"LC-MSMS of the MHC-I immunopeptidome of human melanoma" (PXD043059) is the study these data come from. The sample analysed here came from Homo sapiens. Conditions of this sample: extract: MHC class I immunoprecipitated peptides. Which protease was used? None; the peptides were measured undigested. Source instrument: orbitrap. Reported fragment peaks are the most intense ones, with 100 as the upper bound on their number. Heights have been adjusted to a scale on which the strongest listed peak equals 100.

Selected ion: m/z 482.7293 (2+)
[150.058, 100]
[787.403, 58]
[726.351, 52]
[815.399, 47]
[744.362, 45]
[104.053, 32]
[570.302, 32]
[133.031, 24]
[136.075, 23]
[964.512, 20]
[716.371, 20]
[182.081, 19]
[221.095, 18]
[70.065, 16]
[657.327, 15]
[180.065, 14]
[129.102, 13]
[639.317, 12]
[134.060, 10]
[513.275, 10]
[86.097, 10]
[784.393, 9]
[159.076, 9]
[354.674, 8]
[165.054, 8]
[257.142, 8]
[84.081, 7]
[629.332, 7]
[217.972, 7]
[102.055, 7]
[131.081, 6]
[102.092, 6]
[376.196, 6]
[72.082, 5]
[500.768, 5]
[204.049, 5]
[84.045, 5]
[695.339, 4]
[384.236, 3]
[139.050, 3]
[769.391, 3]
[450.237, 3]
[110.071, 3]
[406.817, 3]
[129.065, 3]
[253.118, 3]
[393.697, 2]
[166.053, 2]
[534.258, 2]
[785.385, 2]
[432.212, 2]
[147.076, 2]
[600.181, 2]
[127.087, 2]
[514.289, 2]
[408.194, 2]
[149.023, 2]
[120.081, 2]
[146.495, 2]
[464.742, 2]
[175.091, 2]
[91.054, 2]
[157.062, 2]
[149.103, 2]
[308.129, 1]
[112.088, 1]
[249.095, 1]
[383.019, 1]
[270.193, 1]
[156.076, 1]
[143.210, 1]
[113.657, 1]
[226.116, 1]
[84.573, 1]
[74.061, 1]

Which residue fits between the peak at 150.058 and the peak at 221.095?
The gap amounts to 71.037; the matching residue is alanine (A) at residue mass 71.037.

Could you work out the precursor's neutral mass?
First m/z − 1.00728, then × 2: 963.444 Da.

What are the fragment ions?
y1 +M: 150.058
y2 +A: 221.095
y3 +S: 308.129
b2 +RL: 270.193
b3 +N: 384.236
b4 +E: 513.275
b4++: 257.142
b5 +G: 570.302
b6 +S: 657.327
b7 +S: 744.362
b8 +A: 815.399
b6-H2O: 639.317
b7-H2O: 726.351
a6: 629.332
a7: 716.371
a8: 787.403
int SA-CO: 131.081
int SA: 159.076
imm. E-H2O: 84.045
imm. L/I: 86.097
imm. E: 102.055
imm. M: 104.053
imm. R-NH3: 112.088

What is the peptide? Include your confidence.
RLNEGSSAM (confident, 99%)